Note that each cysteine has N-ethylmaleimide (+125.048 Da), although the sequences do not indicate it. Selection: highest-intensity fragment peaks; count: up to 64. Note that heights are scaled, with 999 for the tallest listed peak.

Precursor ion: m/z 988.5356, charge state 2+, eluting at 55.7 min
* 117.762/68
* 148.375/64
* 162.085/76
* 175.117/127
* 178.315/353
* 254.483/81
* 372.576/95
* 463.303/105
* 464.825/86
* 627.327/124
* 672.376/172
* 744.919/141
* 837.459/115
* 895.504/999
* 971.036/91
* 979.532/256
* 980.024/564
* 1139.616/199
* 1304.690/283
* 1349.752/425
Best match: GEQGVRPLPQLELQAGGAR (confidence 90%)
Modifications: none | Precursor error: -1.7 ppm | Share of listed intensity explained: 77% | Backbone bonds with an ion: 5 of 18
Fragment ions:
* 117.762/68 [n/a]
* 148.375/64 [n/a]
* 162.085/76 [n/a]
* 175.117/127 [y1]
* 178.315/353 [n/a]
* 254.483/81 [n/a]
* 372.576/95 [n/a]
* 463.303/105 [n/a]
* 464.825/86 [n/a]
* 627.327/124 [b6]
* 672.376/172 [y7]
* 744.919/141 [y14-NH3++]
* 837.459/115 [b8]
* 895.504/999 [y17++]
* 971.036/91 [n/a]
* 979.532/256 [precursor-H2O++]
* 980.024/564 [precursor-NH3++]
* 1139.616/199 [y11]
* 1304.690/283 [b12]
* 1349.752/425 [y13]

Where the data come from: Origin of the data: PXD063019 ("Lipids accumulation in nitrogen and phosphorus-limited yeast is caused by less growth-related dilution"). The study's record names Yarrowia lipolytica and Rhodotorula toruloides. Conditions of this sample: strain: IFO0880; material: cells; method: label-free data-dependent acquisition, Orbitrap Fusion Lumos. Proteolysis was carried out with trypsin. Fragmentation used: HCD.